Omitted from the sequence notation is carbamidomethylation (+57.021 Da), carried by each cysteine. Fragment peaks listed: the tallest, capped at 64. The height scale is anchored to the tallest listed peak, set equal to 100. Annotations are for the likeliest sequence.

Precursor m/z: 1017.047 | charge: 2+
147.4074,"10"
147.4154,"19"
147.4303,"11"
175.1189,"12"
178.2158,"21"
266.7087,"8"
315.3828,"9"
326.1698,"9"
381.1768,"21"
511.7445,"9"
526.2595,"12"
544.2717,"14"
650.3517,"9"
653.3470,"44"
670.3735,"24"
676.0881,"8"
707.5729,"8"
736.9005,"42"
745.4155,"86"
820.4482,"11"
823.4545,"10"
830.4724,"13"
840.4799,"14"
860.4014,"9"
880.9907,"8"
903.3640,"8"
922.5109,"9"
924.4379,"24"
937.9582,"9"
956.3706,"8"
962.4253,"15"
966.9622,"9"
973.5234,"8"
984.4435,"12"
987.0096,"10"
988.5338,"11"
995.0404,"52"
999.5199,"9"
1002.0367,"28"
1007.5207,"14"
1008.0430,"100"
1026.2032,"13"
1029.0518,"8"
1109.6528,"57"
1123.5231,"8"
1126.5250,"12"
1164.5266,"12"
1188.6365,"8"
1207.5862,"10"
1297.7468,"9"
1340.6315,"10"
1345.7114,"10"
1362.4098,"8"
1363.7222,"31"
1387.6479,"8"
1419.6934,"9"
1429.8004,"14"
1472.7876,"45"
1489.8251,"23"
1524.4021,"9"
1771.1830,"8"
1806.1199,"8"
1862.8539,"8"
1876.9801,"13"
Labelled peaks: y1 175.1189 | int(PGPE) 381.1768 | b6-H2O 526.2595 | b6 544.2717 | y6-NH3 653.3470 | y6 670.3735 | y15-NH3^2 736.9005 | y15^2 745.4155 | y8-NH3 823.4545 | y17^2 830.4724 | y8 840.4799 | y18^2 880.9907 | b10 924.4379 | y20^2 973.5234 | parent-H2O^2 1008.0430 | y11 1109.6528 | b15-H2O 1345.7114 | b15 1363.7222 | y15-NH3 1472.7876 | y15 1489.8251
Rank 1: SGQTGLPGPEGIVGIPGQRGR 0.90
Explained intensity: 54% | Backbone bonds with an ion: 8 of 20 | Precursor neutral mass: 2032.079 Da

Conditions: Experimental condition: run type: standard. Fragmentation type: HCD. Sample: chemically synthesised peptides.